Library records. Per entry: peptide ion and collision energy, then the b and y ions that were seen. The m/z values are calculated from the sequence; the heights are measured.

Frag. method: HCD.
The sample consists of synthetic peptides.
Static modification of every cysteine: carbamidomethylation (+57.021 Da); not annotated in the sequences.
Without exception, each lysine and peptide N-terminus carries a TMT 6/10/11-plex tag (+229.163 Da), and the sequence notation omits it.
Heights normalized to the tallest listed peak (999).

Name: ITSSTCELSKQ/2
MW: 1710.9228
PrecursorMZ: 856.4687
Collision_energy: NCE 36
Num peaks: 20
147.076 20 y1
343.254 999 b1
444.302 390 b2
504.334 320 y2
531.334 220 b3
591.366 480 y3
618.366 170 b4
704.450 260 y4
719.414 110 b5
783.434 150 b10^2+
833.493 100 y5
879.444 90 b6
993.524 90 y6
1008.487 250 b7
1094.571 100 y7
1121.571 140 b8
1181.603 80 y8
1208.603 80 b9
1268.635 110 y9
1369.683 190 y10

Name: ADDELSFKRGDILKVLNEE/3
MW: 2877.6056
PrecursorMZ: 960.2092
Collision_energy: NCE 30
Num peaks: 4
416.234 10 b2
531.261 20 b3
846.951 30 b11^2+
960.556 999 y6

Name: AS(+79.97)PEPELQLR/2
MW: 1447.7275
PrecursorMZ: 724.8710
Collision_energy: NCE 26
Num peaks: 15
175.119 250 y1
288.203 40 y2
301.207 250 b1
416.262 30 y3
468.206 450 b2
529.346 240 y4
658.388 20 y5
694.301 270 b4
755.441 490 y6
884.484 20 y7
920.396 70 b6
981.536 999 y8
1033.480 30 b7
1161.539 30 b8
1274.623 30 b9

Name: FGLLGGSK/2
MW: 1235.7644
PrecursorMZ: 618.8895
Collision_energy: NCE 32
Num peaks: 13
376.276 143 y1
377.239 457 b1
434.260 285 b2
463.308 114 y2
520.329 200 y3
547.344 685 b3
577.351 999 y4
660.428 571 b4
690.435 685 y5
717.450 171 b5
774.471 86 b6
803.519 171 y6
860.540 657 y7

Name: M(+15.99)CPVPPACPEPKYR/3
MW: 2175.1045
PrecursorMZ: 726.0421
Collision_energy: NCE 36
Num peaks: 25
175.119 110 y1
338.182 20 y2
377.206 60 b1
396.750 240 y4^2+
509.798 150 y6^2+
537.236 190 b2
589.813 70 y7^2+
625.332 20 y8^2+
673.858 210 y9^2+
722.384 999 y10^2+
733.357 250 b4
771.919 20 y11^2+
792.493 180 y4
820.445 110 y12^2+
900.460 40 y13^2+
921.536 20 y5
998.500 20 b7
1018.588 290 y6
1158.531 10 b8
1178.619 90 y7
1249.656 80 y8
1346.709 220 y9
1443.762 360 y10
1639.883 20 y12
1799.913 10 y13

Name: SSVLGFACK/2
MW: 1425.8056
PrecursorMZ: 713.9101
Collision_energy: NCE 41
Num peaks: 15
317.202 430 b1
376.276 490 y1
404.234 999 b2
503.303 929 b3
536.306 589 y2
607.344 360 y3
616.387 509 b4
673.408 589 b5
754.412 170 y4
811.433 559 y5
820.477 360 b6
891.514 130 b7
924.517 430 y6
1023.586 130 y7
1110.618 80 y8

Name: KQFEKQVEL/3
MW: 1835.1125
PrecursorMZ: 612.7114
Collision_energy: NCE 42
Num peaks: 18
132.102 261 y1
261.145 65 y2
294.218 912 b1^2+
358.247 934 b2^2+
423.268 22 y5^2+
431.781 413 b3^2+
496.302 999 b4^2+
587.428 391 b1
674.931 239 b5^2+
715.487 152 b2
738.961 304 b6^2+
788.495 65 b7^2+
845.529 326 y5
862.555 152 b3
974.572 152 y6
991.598 239 b4
1121.640 174 y7
1249.699 152 y8

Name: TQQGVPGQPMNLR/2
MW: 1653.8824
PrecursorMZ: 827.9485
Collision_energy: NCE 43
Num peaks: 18
175.119 519 y1
288.203 140 y2
331.218 500 b1
402.246 80 y3
459.276 380 b2
587.335 430 b3
630.339 320 y5
644.357 999 b4
743.425 749 b5
758.398 50 y6
815.419 80 y7
897.499 80 b7
912.472 729 y8
1011.540 80 y9
1025.558 120 b8
1068.562 160 y10
1196.620 70 y11
1324.679 50 y12

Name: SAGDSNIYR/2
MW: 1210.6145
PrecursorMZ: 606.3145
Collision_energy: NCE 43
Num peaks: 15
175.119 919 y1
317.202 260 b1
338.182 130 y2
388.239 130 b2
445.261 120 b3
451.266 60 y3
560.288 689 b4
565.309 50 y4
647.320 300 b5
652.341 859 y5
761.363 999 b6
767.368 30 y6
824.390 80 y7
874.447 150 b7
895.427 90 y8

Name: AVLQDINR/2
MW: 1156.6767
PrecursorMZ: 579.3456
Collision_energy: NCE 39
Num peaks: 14
175.119 669 y1
289.162 100 y2
301.207 529 b1
400.276 569 b2
402.246 999 y3
513.360 330 b3
517.273 60 y4
641.418 120 b4
645.331 50 y5
756.445 639 b5
758.416 110 y6
857.484 90 y7
869.529 40 b6
983.572 70 b7

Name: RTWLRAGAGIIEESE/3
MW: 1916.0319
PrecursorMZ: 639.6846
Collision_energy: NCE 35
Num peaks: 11
148.060 569 y1
235.092 709 y2
364.135 20 y3
386.271 50 b1
471.795 30 b5^2+
599.854 270 b9^2+
656.396 919 b10^2+
712.938 589 b11^2+
777.459 999 b12^2+
841.981 480 b13^2+
885.497 60 b14^2+

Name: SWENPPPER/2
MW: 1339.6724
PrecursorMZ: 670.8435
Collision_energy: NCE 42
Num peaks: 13
175.119 999 y1
304.162 30 y2
317.202 599 b1
401.214 130 y3
498.267 250 y4
503.282 290 b2
595.320 769 y5
632.324 629 b3
709.363 220 y6
746.367 869 b4
838.405 60 y7
843.420 60 b5
1024.485 70 y8